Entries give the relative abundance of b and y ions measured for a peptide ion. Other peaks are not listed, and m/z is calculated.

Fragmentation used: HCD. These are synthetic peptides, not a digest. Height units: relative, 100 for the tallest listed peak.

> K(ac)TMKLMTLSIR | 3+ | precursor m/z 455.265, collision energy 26
175.119 8 y1
244.663 2 y4^2
266.152 6 b4^2
288.203 4 y2
295.187 3 y5^2
322.694 3 b5^2
375.235 49 y3
403.201 4 b3
438.738 7 b7^2
488.319 42 y4
531.296 43 b4
589.367 100 y5
644.380 70 b5
720.407 25 y6
775.420 19 b6
833.491 3 y7
876.468 9 b7

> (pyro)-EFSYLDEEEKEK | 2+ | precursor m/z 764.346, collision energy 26
147.113 11 y1
259.108 3 b2
276.155 11 y2
346.140 20 b3
404.250 18 y3
453.706 2 y7^2
509.203 42 b4
533.293 14 y4
591.780 27 y9^2
622.287 15 b5
635.296 32 y10^2
662.336 16 y5
708.830 1 y11^2
737.314 8 b6
791.378 34 y6
866.357 5 b7
906.405 100 y7
995.399 1 b8
1019.489 65 y8
1182.552 9 y9
1269.584 3 y10
1381.579 7 b11

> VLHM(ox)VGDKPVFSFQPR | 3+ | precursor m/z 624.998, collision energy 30
175.119 3 y1
213.160 9 b2
272.172 9 y2
350.219 31 b3
400.230 6 y3
489.264 28 y8^2
497.254 13 b4
546.797 7 b10^2
547.299 14 y4
553.311 7 y9^2
596.323 9 b5
634.331 46 y5
639.336 6 y11^2
653.344 3 b6
688.870 15 y12^2
762.387 26 y13^2
768.371 14 b7
781.399 100 y6
830.917 18 y14^2
880.468 25 y7
896.466 7 b8
977.520 58 y8
1105.615 2 y9
1277.664 2 y11

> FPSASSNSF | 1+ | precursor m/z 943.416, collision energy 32
245.128 87 b2
253.118 21 y2
332.160 54 b3
403.198 65 b4
490.230 50 b5
541.225 49 y5
778.337 71 b8
796.347 100 y8

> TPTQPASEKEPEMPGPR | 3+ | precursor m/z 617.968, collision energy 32
175.119 2 y1
199.108 30 b2
213.627 4 y4^2
272.172 2 y2
279.147 1 y5^2
300.155 7 b3
329.193 3 y3
392.195 48 y7^2
426.246 53 y4
428.214 23 b4
470.740 2 b9^2
520.763 5 y9^2
535.262 10 b10^2
557.286 27 y5
583.788 1 b11^2
596.304 4 b6
628.801 8 y11^2
648.309 1 b12^2
664.319 6 y12^2
683.336 3 b7
686.329 10 y6
712.846 99 y13^2
776.875 4 y14^2
783.382 100 y7
812.378 6 b8
827.399 14 y15^2
875.925 4 y16^2
912.424 19 y8
940.473 2 b9
1040.519 6 y9
1069.516 4 b10
1169.562 2 y10
1256.594 3 y11
1424.684 3 y13

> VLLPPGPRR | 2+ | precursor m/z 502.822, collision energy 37
175.119 22 y1
213.160 58 b2
243.151 2 y4^2
291.677 20 y5^2
326.244 3 b3
340.204 100 y6^2
396.746 17 y7^2
453.288 3 y8^2
485.294 6 y4
582.347 23 y5
679.400 42 y6
792.484 6 y7

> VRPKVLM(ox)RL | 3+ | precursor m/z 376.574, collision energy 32
132.102 1 y1
241.166 6 b4^2
256.177 39 b2
274.665 3 y4^2
288.203 9 y2
290.700 41 b5^2
347.242 4 b6^2
353.230 5 b3
435.238 38 y3
436.773 4 y7^2
481.325 100 b4
514.823 4 y8^2
548.323 43 y4
580.393 14 b5
647.391 8 y5
775.486 3 y6

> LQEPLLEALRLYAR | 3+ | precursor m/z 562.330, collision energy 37
175.119 10 y1
242.150 20 b2
246.156 1 y2
371.193 3 b3
409.219 2 y3
431.767 9 y7^2
496.288 5 y8^2
522.303 3 y4
552.830 10 y9^2
609.372 9 y10^2
657.898 100 y11^2
722.420 44 y12^2
786.449 7 y13^2

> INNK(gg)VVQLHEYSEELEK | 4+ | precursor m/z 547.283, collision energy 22
147.113 2 y1
228.134 7 b2
292.661 12 b4^2
342.195 12 b5^2
389.239 2 y3
391.730 5 b6^2
455.759 1 b7^2
468.893 1 y11^3
501.916 8 y12^3
518.282 5 y4
534.939 1 y13^3
556.950 1 b13^3
582.264 4 y9^2
584.315 13 b4
615.651 3 y14^3
637.658 2 b15^3
638.806 11 y10^2
647.325 3 y5
653.665 10 y15^3
683.383 17 b5
691.680 24 y16^3
702.836 40 y11^2
726.883 1 b11^2
734.357 3 y6
752.370 100 y12^2
770.399 3 b12^2
801.904 20 y13^2
834.921 2 b13^2
897.420 2 y7
1026.463 2 y8
1276.606 2 y10

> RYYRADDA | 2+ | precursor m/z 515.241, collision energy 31
205.082 6 y2
320.172 9 b2
355.690 2 b5^2
413.204 84 b6^2
470.717 100 b7^2
483.235 4 b3
710.310 4 y6
873.374 9 y7

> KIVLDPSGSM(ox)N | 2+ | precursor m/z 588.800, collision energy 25
133.061 15 y1
242.186 7 b2
280.096 17 y2
341.255 23 b3
367.128 7 y3
424.150 8 y4
449.256 5 b9^2
454.339 53 b4
511.182 5 y5
522.773 8 b10^2
569.366 100 b5
608.234 91 y6
666.419 3 b6
723.261 43 y7
753.451 18 b7
810.472 18 b8
836.345 16 y8
897.504 29 b9
935.414 11 y9
1044.539 19 b10